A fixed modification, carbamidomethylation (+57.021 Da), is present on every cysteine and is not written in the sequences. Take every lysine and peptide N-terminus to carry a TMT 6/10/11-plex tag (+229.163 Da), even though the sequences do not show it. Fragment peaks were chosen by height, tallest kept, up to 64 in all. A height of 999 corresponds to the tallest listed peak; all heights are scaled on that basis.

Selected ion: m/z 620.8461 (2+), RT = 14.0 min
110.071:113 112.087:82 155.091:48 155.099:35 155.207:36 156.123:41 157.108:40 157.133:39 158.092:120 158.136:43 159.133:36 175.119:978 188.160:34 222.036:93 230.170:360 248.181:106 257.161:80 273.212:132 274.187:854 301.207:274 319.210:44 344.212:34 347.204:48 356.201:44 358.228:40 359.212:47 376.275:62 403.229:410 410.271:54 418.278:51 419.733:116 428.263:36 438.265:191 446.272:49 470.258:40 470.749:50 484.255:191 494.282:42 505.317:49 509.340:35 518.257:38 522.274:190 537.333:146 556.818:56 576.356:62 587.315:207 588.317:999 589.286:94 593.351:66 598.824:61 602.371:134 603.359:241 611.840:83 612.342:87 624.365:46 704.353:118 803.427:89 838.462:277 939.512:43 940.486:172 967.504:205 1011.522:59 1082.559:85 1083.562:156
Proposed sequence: AHVSVDEVR (secure, 99%)
Chemical formula: C50[13C]4H90N15[15N]O17
Calculated monoisotopic mass: 1239.6774 Da
Error: +0.2 ppm
Cleavages seen: 8 of 8
Order taken from the database: none
Annotated peaks: 175.119 y1 | 274.187 y2 | 403.229 y3 | 518.257 y4 | 704.353 y6 | 803.427 y7 | 940.486 y8 | 470.749 y8++ | 301.207 b1 | 438.265 b2 | 537.333 b3 | 624.365 b4 | 838.462 b6 | 419.733 b6++ | 967.504 b7 | 484.255 b7++ | 157.108 y1-H2O | 158.092 y1-NH3 | 257.161 y2-NH3 | 273.212 a1 | 410.271 a2 | 509.340 a3 | 939.512 a7 | 611.840 precursor-H2O++ | 110.071 Imm-H | 112.087 Imm-R-NH3 | 230.170 cleaved tag | 612.342 precursor-H2O++ isotope

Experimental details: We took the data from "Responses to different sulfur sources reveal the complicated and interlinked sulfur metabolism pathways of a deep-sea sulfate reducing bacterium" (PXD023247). Sample origin: Oceanidesulfovibrio marinus. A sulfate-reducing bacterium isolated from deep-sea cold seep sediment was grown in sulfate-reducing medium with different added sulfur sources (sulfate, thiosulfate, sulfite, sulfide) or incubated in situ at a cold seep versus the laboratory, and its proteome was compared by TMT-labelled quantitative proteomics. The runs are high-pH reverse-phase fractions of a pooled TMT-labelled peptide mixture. Experimental condition: run type: fraction series; strain: CS1; material: cells. The digest was prepared with trypsin. The instrument in this experiment was Q Exactive Plus; ions were fragmented by HCD.